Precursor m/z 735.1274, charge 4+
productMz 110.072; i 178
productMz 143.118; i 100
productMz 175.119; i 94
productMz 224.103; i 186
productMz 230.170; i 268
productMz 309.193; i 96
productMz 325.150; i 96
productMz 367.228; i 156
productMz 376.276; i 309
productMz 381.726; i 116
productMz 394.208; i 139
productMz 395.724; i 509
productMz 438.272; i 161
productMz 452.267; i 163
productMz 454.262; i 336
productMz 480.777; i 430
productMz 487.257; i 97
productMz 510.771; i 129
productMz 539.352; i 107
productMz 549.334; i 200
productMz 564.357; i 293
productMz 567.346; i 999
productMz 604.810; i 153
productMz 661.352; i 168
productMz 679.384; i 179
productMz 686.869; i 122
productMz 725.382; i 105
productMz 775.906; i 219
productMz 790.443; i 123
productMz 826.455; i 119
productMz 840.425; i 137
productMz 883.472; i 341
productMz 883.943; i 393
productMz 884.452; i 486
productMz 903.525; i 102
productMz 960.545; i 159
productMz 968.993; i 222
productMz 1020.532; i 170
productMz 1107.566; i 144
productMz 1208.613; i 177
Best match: [+229.1629]-HSLPS[+79.9663]GLGLSETQITSHGFDSTK[+229.1629]
ID confidence: very high
PTMs: a TMT 6/10/11-plex tag on the N-terminus, phosphorylation on S5 and a TMT 6/10/11-plex tag on K23 | Error: +4.0 ppm | Matched intensity: 86% | Organism: Mus musculus | Order not shown by the fragments: P4-L7, G8-L9, S21-T22
Fragment annotation: 110.07 imm H | 230.17 whole tag | 367.23 b(1) | 376.28 y(1) | 395.72 b(6)-H3PO4++ | 452.27 b(7)-H3PO4++ | 454.26 b(2) | 480.78 b(8)-H3PO4++ | 510.77 y(7)++ | 539.35 a(3) | 549.33 b(3)-H2O | 564.36 y(3) | 567.35 b(3) | 604.81 y(9)++ | 661.35 y(10)++ | 679.38 y(4) | 725.38 y(11)++ | 775.91 y(12)++ | 790.44 b(6)-H3PO4 | 826.46 y(5) | 840.43 y(13)++ | 883.47 y(6) | 883.94 y(14)++ | 884.45 y(14)++ iso1 | 903.53 b(7)-H3PO4 | 960.55 b(8)-H3PO4 | 968.99 y(16)++ | 1020.53 y(7) | 1107.57 y(8) | 1208.61 y(9)

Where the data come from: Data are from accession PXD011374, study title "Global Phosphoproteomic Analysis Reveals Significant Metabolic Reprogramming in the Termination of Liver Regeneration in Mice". This one is from Mus musculus. The proteins underwent trypsin digestion. Fragmentation by HCD; spectra measured on Q Exactive Plus.